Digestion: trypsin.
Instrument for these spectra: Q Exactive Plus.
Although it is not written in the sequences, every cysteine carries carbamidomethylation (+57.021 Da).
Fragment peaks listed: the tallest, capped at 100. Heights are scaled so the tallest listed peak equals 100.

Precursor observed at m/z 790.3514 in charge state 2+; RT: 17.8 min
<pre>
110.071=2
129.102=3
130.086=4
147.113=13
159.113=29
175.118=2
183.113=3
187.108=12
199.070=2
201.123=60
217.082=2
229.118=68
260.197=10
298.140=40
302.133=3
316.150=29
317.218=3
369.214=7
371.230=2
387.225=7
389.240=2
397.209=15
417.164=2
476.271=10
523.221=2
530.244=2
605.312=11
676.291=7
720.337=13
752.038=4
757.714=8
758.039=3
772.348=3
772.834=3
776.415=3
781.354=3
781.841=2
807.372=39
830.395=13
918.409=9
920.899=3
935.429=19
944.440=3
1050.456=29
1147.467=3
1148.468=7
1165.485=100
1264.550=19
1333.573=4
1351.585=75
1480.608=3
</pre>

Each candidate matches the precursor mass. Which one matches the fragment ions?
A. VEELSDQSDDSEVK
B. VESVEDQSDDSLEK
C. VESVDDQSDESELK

Candidate C: VESVDDQSDESELK. How many b and y ions does each candidate match? 5 for A, 10 for B and 16 for C.

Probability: 0.99
Interpreted peaks: 129.10 y1-H2O | 130.09 y1-NH3 | 147.11 y1 | 159.11 int SV-CO | 187.11 int SV | 199.07 int ES-H2O | 201.12 a2 | 217.08 int ES | 229.12 b2 | 260.20 y2 | 298.14 b3-H2O | 302.13 int SVD | 316.15 b3 | 371.23 y3-H2O | 389.24 y3 | 397.21 b4-H2O | 417.16 int SVDD | 476.27 y4 | 530.24 b5 | 605.31 y5 | 676.29 y12++ | 720.34 y6 | 781.84 prec-NH3++ | 807.37 y7 | 918.41 y8-NH3 | 935.43 y8 | 1050.46 y9 | 1147.47 y10-H2O | 1165.49 y10 | 1264.55 y11 | 1333.57 y12-H2O | 1351.59 y12